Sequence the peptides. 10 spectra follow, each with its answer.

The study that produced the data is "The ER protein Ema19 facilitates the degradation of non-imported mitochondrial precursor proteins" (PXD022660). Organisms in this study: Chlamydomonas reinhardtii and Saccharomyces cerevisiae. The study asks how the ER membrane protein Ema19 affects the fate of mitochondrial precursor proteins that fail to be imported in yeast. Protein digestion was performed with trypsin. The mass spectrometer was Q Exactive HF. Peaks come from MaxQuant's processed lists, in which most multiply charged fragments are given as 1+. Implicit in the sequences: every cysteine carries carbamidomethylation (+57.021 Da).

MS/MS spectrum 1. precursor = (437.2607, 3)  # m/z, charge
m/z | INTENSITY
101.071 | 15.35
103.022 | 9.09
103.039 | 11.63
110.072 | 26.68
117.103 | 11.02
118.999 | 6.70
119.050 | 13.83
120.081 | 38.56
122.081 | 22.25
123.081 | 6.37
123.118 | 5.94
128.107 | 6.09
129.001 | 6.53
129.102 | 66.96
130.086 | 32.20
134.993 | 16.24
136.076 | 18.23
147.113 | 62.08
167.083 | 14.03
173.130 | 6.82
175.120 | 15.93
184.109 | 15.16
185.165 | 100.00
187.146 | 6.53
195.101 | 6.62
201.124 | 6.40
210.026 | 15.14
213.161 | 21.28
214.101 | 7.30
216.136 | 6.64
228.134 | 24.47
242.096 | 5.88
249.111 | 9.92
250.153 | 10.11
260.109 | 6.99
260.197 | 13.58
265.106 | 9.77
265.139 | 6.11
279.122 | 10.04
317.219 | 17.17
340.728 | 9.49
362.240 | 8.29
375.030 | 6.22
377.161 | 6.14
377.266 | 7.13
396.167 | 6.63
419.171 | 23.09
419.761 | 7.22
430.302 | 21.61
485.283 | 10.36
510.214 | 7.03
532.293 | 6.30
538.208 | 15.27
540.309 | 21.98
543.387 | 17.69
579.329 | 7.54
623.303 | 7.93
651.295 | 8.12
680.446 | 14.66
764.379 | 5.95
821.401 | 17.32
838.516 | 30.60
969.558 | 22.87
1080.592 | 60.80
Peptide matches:
#1 IVQMGTHILGIK (prob. 0.99)
Labelled peaks: a2 (185.165), y1-H2O (129.102), y1 (147.113), y10-NH3 (1080.592), y1-NH3 (130.086), y8 (838.516), H immonium (110.072), VQ internal (228.134), y9 (969.558), y10-H2O(2+) (540.309), y4 (430.302), b2 (213.161), y5 (543.387), y3 (317.219), Q immonium (101.071), y6 (680.446), y2 (260.197), y9(2+) (485.283), y6(2+) (340.728), y8(2+) (419.761), QM internal (260.109)

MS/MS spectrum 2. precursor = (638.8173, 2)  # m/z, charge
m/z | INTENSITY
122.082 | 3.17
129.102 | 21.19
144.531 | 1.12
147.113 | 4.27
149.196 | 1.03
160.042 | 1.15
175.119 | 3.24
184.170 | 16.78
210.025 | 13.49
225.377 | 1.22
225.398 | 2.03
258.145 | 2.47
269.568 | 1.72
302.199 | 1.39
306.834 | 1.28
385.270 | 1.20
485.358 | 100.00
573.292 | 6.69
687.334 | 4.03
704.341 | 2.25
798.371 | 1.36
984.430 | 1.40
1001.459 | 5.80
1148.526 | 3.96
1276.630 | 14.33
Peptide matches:
#1 KFANENPNSQK (prob. 0.90)
Labelled peaks: y1-H2O (129.102), y5 (573.292), y9 (1001.459), y1 (147.113), y6 (687.334), y10 (1148.526), y2-NH3 (258.145), b6 (704.341), y9-NH3 (984.430), y7-H2O (798.371)

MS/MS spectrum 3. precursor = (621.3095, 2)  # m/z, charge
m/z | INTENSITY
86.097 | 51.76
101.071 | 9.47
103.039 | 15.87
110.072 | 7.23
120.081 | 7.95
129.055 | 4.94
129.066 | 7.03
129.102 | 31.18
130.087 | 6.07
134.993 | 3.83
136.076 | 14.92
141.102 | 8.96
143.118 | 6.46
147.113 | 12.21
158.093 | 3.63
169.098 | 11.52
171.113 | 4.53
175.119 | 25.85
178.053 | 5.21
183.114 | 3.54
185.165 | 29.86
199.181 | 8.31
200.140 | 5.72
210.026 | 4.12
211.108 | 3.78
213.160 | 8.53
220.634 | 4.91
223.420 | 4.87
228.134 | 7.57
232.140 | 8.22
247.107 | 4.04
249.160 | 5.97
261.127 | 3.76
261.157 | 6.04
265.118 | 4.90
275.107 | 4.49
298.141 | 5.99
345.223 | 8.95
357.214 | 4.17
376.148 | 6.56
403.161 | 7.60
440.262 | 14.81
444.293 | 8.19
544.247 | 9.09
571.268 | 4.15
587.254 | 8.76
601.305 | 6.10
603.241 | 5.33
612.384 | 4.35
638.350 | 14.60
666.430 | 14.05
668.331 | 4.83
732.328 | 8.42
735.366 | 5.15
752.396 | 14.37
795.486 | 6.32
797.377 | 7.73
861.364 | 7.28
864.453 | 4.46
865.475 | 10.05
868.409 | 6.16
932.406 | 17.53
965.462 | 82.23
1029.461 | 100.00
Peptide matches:
#1 LVPAECHLM(+15.99)R (prob. 0.98)
Labelled peaks: y8 (1029.461), y8-CH4SO (965.462), L/I immonium (86.097), a2 (185.165), y1 (175.119), y7 (932.406), b2 (213.160), y5 (732.328), y6-CH4SO (797.377), y6 (861.364), H immonium (110.072), y7-CH4SO (868.409), PAE internal (298.141), y5-CH4SO (668.331), y1-NH3 (158.093)

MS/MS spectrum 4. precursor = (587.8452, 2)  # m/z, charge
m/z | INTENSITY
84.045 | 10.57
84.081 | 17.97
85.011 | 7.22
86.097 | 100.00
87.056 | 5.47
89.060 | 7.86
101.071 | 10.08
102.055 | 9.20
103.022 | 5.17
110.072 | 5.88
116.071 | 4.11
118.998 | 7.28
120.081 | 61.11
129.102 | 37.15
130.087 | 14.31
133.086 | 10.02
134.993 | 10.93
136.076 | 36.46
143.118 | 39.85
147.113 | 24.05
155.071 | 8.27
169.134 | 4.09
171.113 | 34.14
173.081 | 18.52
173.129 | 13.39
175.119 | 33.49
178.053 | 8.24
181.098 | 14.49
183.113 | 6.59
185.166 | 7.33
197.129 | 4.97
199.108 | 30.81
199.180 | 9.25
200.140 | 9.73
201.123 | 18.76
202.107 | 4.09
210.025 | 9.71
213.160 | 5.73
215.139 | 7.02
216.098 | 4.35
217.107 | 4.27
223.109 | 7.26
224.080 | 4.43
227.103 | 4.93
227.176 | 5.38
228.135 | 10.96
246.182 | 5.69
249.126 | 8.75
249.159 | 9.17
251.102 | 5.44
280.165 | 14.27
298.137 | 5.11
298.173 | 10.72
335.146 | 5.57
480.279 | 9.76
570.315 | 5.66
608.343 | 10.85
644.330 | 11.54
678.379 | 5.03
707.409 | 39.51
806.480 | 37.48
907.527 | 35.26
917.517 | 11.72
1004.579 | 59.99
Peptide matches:
#1 GLPTVVQSFVK (prob. 0.99)
Labelled peaks: L/I immonium (86.097), F immonium (120.081), y9 (1004.579), a2 (143.118), y6 (707.409), y7 (806.480), y1-H2O (129.102), y8 (907.527), b2 (171.113), PT internal (199.108), y1 (147.113), TV internal (201.123), K-NH3 immonium (84.081), PT-H2O internal (181.098), y1-NH3 (130.087), TV-CO internal (173.129), VQ internal (228.135), y5 (608.343), Q-NH3 immonium (84.045), Q immonium (101.071), y4 (480.279), VQ-CO internal (200.140), TV-H2O internal (183.113), y2 (246.182), b7-NH3 (678.379), QS internal (216.098)

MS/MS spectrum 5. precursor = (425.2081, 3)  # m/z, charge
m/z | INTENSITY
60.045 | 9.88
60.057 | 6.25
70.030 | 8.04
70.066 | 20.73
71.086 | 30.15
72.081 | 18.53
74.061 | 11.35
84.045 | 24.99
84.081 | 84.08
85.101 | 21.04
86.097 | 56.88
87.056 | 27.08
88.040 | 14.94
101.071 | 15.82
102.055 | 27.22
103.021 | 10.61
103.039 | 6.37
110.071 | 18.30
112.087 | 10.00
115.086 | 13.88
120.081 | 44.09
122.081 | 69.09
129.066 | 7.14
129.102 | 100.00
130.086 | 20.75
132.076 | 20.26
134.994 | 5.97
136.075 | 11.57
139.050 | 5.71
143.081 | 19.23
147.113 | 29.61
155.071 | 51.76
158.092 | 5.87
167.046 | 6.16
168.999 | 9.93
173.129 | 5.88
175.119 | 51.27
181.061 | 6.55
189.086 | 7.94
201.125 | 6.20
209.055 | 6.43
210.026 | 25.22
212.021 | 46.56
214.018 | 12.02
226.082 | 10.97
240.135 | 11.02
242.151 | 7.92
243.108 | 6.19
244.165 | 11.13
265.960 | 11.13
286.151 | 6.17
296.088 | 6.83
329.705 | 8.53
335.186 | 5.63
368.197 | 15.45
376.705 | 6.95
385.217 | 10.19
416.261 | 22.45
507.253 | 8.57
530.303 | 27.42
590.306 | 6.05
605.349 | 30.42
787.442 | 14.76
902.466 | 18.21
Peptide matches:
#1 NQEDEKNLQR (prob. 0.99)
Labelled peaks: K-NH3 immonium (84.081), L/I immonium (86.097), y1 (175.119), y4 (530.303), E immonium (102.055), a1 (87.056), E-H2O immonium (84.045), y3 (416.261), y7 (902.466), Q immonium (101.071), D immonium (88.040), y6 (787.442), b2-NH3 (226.082), y6-H2O(2+) (385.217), R-NH3 immonium (112.087), y8-H2O(2+) (507.253), y5(2+) (329.705), b2 (243.108), y2-NH3 (286.151), y1-NH3 (158.092)

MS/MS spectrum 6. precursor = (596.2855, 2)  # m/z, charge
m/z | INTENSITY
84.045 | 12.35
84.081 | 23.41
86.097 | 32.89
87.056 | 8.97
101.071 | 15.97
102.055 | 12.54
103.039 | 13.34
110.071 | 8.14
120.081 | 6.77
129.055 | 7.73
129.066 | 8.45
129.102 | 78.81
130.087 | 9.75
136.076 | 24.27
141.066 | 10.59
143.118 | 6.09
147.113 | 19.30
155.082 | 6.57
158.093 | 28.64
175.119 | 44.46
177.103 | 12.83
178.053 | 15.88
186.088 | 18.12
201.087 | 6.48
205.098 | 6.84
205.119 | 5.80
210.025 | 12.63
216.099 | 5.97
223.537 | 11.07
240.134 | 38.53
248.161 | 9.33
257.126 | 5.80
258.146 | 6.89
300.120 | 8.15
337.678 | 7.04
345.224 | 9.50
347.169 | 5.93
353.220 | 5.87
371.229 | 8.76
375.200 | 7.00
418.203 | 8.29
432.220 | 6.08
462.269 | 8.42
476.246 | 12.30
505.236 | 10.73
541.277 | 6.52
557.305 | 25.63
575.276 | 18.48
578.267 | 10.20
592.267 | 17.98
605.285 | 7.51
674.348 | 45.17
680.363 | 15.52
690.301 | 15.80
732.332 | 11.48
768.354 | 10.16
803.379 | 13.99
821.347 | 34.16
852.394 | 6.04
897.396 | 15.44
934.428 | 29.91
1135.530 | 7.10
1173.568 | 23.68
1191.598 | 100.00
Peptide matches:
#1 EKIMDEAAER (prob. 0.99)
Labelled peaks: y1 (175.119), b2-H2O (240.134), y7 (821.347), L/I immonium (86.097), y8 (934.428), y1-NH3 (158.093), K-NH3 immonium (84.081), y5 (575.276), y6 (690.301), a1 (102.055), E-H2O immonium (84.045), b3 (371.229), y3 (375.200), b2 (258.146), b3-H2O (353.220)

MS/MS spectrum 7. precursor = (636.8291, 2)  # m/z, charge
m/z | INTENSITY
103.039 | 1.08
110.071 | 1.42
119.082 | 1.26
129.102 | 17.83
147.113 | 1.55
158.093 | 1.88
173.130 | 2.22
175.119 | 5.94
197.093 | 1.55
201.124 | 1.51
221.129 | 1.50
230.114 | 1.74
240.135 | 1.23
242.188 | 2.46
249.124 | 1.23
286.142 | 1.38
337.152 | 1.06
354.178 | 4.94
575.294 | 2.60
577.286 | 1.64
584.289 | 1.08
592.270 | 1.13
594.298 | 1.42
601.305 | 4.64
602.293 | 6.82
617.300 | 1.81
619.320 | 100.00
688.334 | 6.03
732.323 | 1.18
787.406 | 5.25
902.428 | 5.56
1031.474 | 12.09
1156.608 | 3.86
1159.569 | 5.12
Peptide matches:
#1 LKEDVAEQQGR (prob. 0.99)
Labelled peaks: y9 (1031.474), y6 (688.334), y1 (175.119), y8 (902.428), y7 (787.406), y10 (1159.569), b2 (242.188), y1-NH3 (158.093), y5 (617.300)

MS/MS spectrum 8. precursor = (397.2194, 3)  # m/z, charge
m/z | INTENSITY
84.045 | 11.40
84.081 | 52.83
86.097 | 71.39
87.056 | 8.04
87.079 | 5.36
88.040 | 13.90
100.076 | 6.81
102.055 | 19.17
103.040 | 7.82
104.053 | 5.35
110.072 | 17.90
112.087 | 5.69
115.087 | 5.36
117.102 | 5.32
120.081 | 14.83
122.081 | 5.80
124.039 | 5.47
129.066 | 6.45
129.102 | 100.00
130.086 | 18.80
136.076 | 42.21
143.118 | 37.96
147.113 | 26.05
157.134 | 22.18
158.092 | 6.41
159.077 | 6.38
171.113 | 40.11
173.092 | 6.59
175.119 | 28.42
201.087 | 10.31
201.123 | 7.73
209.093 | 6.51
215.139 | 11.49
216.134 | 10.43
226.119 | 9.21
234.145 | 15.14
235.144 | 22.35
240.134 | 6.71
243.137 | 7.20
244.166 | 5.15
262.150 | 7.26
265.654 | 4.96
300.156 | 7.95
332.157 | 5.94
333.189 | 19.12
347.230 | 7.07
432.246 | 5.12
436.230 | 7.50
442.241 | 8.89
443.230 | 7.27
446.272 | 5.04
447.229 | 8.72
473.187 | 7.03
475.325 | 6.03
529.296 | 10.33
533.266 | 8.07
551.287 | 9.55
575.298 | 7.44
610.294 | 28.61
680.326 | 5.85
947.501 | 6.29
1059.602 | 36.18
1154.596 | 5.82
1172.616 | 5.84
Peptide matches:
#1 NKDDLEKISK (prob. 0.99)
Labelled peaks: y1-H2O (129.102), L/I immonium (86.097), K-NH3 immonium (84.081), y1 (147.113), E immonium (102.055), y1-NH3 (130.086), y2 (234.145), D immonium (88.040), E-H2O immonium (84.045), y2-H2O (216.134), y9-H2O(2+) (529.296), b2-NH3 (226.119), a1 (87.056), y3 (347.230), y8 (947.501), y4 (475.325)

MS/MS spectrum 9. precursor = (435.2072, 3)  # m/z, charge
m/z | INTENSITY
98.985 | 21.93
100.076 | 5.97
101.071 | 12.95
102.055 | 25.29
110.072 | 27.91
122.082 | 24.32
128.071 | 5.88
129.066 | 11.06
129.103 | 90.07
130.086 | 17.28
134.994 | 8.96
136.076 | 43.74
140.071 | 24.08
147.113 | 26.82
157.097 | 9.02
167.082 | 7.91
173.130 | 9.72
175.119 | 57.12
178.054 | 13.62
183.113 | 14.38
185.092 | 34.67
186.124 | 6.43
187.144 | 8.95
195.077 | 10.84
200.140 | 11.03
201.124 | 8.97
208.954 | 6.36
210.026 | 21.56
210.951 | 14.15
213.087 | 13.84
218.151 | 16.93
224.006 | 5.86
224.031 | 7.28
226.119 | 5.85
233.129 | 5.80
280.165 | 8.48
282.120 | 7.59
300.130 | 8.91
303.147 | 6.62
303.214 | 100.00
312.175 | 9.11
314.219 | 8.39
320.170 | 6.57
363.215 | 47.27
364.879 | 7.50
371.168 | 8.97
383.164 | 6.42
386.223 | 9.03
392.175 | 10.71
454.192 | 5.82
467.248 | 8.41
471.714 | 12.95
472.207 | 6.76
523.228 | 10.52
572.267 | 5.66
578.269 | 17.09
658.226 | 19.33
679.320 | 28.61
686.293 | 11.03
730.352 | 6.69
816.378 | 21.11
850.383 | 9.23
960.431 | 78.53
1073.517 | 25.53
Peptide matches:
#1 ETLGSHTCDKR (prob. 0.99)
Labelled peaks: y2 (303.214), y8 (960.431), y1 (175.119), y5 (679.320), H immonium (110.072), y9 (1073.517), a1 (102.055), y6 (816.378), y4 (578.269), b2-H2O (213.087), y8-H2O(2+) (471.714), GSH internal (282.120), y8-NH3(2+) (472.207)

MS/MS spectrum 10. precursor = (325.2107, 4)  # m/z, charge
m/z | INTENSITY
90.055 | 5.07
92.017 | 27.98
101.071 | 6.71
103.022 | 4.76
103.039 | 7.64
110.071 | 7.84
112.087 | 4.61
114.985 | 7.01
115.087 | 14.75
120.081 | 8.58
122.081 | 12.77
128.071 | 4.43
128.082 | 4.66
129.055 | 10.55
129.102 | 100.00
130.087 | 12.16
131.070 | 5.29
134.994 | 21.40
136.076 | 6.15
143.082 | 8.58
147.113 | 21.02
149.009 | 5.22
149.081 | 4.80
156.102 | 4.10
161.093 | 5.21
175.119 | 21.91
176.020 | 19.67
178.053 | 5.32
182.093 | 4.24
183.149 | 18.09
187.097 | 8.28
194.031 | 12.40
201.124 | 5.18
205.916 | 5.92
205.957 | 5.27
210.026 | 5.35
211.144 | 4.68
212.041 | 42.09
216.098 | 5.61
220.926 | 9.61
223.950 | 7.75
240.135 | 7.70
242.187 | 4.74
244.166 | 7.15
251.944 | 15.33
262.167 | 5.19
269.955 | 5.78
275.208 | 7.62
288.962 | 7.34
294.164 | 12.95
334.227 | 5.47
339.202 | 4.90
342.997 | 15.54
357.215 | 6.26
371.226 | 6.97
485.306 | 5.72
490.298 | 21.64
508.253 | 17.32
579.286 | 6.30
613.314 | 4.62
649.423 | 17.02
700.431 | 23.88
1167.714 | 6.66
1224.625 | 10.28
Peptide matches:
#1 IKEVKPISQKK (prob. 0.90)
Labelled peaks: y1-H2O (129.102), y6 (700.431), y4 (490.298), y1 (147.113), y1-NH3 (130.087), y2 (275.208), b3 (371.226), Q immonium (101.071), y10-NH3 (1167.714), b2 (242.187)